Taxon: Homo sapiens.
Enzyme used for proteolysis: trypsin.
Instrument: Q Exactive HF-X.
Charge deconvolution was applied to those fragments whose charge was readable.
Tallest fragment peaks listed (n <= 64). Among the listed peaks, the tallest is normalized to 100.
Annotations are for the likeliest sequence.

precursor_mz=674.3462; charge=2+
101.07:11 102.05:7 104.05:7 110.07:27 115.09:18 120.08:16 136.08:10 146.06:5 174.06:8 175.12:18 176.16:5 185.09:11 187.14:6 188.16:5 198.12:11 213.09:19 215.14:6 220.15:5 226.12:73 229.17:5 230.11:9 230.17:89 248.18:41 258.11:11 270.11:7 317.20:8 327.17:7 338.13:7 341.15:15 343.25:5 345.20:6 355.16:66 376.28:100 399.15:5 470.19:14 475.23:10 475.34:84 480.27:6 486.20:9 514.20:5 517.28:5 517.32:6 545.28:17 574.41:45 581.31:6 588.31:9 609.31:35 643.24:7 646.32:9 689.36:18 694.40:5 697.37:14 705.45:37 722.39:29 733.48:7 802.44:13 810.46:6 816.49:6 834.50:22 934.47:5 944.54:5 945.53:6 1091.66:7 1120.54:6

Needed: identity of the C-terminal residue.
Lysine [K].

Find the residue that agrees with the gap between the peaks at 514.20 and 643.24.
It works out to 129.04, which fits glutamate (E) (residue mass 129.04).

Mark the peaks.
- y1, 376.28
- y2, 475.34
- y3, 574.41
- y4, 705.45
- y5, 834.50
- b1, 174.06
- b4, 514.20
- b5, 643.24
- y5-H2O, 816.49
- y6-H2O, 944.54
- y6-NH3, 945.53
- a1, 146.06
- a4, 486.20
- DPQ internal, 341.15
- PQE internal, 355.16
- DPQE internal, 470.19
- imm Q, 101.07
- imm E, 102.05
- imm M, 104.05
- whole tag, 230.17

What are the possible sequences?
- (+42.01)-MDPQEMVVK(+229.16) (99%)

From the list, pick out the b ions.
b1, b4 and b5.

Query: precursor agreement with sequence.
Theoretical m/z = 674.3461, thus error = +0.1 ppm.